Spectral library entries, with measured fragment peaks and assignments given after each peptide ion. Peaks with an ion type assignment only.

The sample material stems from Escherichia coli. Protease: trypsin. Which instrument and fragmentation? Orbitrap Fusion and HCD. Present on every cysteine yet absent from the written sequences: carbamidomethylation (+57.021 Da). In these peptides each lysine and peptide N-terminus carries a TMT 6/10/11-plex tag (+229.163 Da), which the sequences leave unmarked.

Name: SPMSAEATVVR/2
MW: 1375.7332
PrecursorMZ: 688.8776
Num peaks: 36
158.09 6 y(1)-NH3
175.12 50 y(1)
201.09 4 AE internal
201.11 7 PM-CO internal
229.10 5 PM internal
257.16 13 y(2)-NH3
274.19 7 y(2)
316.13 6 PMS internal
317.21 64 b(1)
356.23 4 y(3)-NH3
373.26 4 y(3)
387.17 5 PMSA internal
516.21 9 PMSAE internal
517.31 4 a(3)
545.30 13 b(3)
545.34 33 y(5)
587.25 7 PMSAEA internal
614.32 5 b(4)-H2O
632.33 17 b(4)
674.38 6 y(6)
675.38 4 a(5)
679.87 19 prec-H2O^2+
703.37 23 b(5)
745.42 9 y(7)
804.42 7 a(6)
832.41 26 b(6)
832.46 13 y(8)
903.45 21 b(7)
963.49 13 y(9)
986.49 19 b(8)-H2O
1004.50 27 b(8)
1042.53 6 y(10)-H2O
1060.54 100 y(10)
1085.55 7 b(9)-H2O
1103.56 10 b(9)
1202.63 5 b(10)
Match confidence: very high, 99%

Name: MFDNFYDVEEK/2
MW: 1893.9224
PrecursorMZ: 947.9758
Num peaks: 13
333.22 31 a(1)
361.22 48 b(1)
376.28 100 y(1)
505.32 32 y(2)
508.28 22 b(2)
623.31 59 b(3)
634.37 17 y(3)
733.43 27 y(4)
737.36 20 b(4)
848.46 21 y(5)
1011.52 17 y(6)
1162.51 35 b(7)
1163.51 36 b(7) M+1
Match confidence: very high, 99%

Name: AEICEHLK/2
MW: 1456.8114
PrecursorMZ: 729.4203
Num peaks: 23
273.22 23 a(1)
301.21 34 b(1)
376.28 100 y(1)
402.26 22 a(2)
430.26 90 b(2)
485.24 14 b(6)^2+
489.37 65 y(2)
515.35 17 a(3)
543.34 36 b(3)
626.42 59 y(3)
675.38 10 a(4)
703.37 35 b(4)
720.41 19 prec-H2O^2+
755.47 21 y(4)
804.42 24 a(5)
832.41 74 b(5)
915.50 44 y(5)
941.48 34 a(6)
969.47 80 b(6)
1028.58 30 y(6)
1054.56 9 a(7)
1082.56 33 b(7)
1157.62 22 y(7)
Match confidence: very high, 99%

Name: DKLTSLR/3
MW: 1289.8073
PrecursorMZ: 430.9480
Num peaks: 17
158.09 26 y(1)-NH3
175.12 100 y(1)
271.18 10 y(2)-NH3
288.20 7 y(2)
345.20 30 b(1)
351.74 37 b(2)^2+
375.24 10 y(3)
408.28 33 b(3)^2+
424.94 11 prec-H2O^3+
449.80 25 b(4)-H2O^2+
458.80 63 b(4)^2+
473.82 51 y(6)^2+
476.28 16 y(4)
493.31 38 b(5)-H2O^2+
502.32 95 b(5)^2+
558.86 12 b(6)^2+
589.37 16 y(5)
Match confidence: very high, 99%

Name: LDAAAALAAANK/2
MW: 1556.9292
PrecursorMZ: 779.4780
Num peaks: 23
315.27 60 a(1)
343.26 100 b(1)
376.28 67 y(1)
458.29 72 b(2)
490.32 34 y(2)
529.32 39 b(3)
561.36 43 y(3)
600.36 62 b(4)
632.40 37 y(4)
671.40 40 b(5)
703.44 38 y(5)
742.43 66 b(6)
770.47 19 prec-H2O^2+
816.52 40 y(6)
855.52 42 b(7)
887.56 18 y(7)
926.56 48 b(8)
958.59 28 y(8)
997.59 27 b(9)
1029.63 22 y(9)
1068.63 14 b(10)
1100.67 29 y(10)
1215.67 26 y(11)
Match confidence: very high, 99%